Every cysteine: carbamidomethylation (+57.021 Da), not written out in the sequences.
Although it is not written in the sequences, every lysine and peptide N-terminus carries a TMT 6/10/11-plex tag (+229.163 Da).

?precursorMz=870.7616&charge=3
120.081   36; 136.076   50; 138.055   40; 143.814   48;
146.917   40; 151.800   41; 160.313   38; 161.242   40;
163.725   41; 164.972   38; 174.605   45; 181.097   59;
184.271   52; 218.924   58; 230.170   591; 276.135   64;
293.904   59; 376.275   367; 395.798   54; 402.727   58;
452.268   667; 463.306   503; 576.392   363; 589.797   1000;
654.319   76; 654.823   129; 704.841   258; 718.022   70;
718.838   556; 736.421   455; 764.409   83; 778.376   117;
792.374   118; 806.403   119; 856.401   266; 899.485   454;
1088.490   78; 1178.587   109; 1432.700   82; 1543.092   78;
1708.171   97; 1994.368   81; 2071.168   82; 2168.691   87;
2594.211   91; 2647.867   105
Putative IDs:
  SKNDCDEEFQYCLSK 0.99
Chemical formula: C103[13C]12H179N24[15N]3O37S2
Calculated mass: 2609.2710 Da
Explained intensity: 72%
Cleavages seen: 10 of 14
Order taken from the database: S1-D4, C5-D6
Explained peaks: 120.081 immonium F | 136.076 immonium Y | 230.170 intact tag | 276.135 int(FQ) | 376.275 y1 | 452.268 b4++ | 463.306 y2 | 576.392 y3 | 589.797 b6++ | 654.319 b7++ | 718.838 b8++ | 736.421 y4 | 792.374 b9++ | 856.401 b10++ | 899.485 y5 | 1178.587 b6 | 1432.700 y9

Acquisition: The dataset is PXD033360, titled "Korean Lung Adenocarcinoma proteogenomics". Sample from Homo sapiens. Sample conditions: material: lung tissue; clinical group: never-smoker lung adenocarcinoma without EGFR or ALK alteration; extract: tryptic peptides, high-pH reversed-phase fraction, global proteome; fraction: 11. The proteins were cleaved with trypsin. The fragmentation method was HCD, and the measurements were made on Q Exactive.